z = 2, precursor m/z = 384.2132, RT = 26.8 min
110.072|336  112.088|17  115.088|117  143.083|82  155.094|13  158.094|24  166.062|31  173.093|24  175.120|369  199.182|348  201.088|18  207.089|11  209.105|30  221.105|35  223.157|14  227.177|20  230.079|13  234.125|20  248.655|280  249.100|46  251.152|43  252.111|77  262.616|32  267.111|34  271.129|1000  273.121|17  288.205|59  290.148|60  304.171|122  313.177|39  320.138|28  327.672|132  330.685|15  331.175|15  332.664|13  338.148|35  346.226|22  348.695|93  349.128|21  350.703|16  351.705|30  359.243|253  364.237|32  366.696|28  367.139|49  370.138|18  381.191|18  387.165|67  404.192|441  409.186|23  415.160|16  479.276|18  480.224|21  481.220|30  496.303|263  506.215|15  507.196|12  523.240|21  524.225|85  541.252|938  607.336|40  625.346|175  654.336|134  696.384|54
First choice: AAEHAIR [0.50]; alternatively AAEHALR [0.50]
These differ only by I and L, which have the same mass.
Neutral mass: 766.412 Da
Ions assigned (top candidate):
110.072	Imm-H
112.088	Imm-R-NH3
115.088	a2
143.083	b2
158.094	y1-NH3
175.120	y1
248.655	y4²⁺
288.205	y2
304.171	y5-H2O²⁺
313.177	y5²⁺
320.138	AEH-H2O internal
338.148	AEH internal
348.695	y6²⁺
359.243	y3
381.191	a4
409.186	b4
479.276	y4-NH3
480.224	b5
496.303	y4
607.336	y5-H2O
625.346	y5
696.384	y6

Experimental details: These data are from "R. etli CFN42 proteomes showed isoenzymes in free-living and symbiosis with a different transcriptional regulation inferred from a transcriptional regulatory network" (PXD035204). The sample comes from Rhizobium etli CFN 42. The sample: strain: CFN42; material: bacteroids from root nodules; setting: symbiosis with Phaseolus vulgaris; time: 18 days post-inoculation. The proteins had been digested by trypsin. Spectra were acquired by HCD fragmentation; the instrument was LTQ.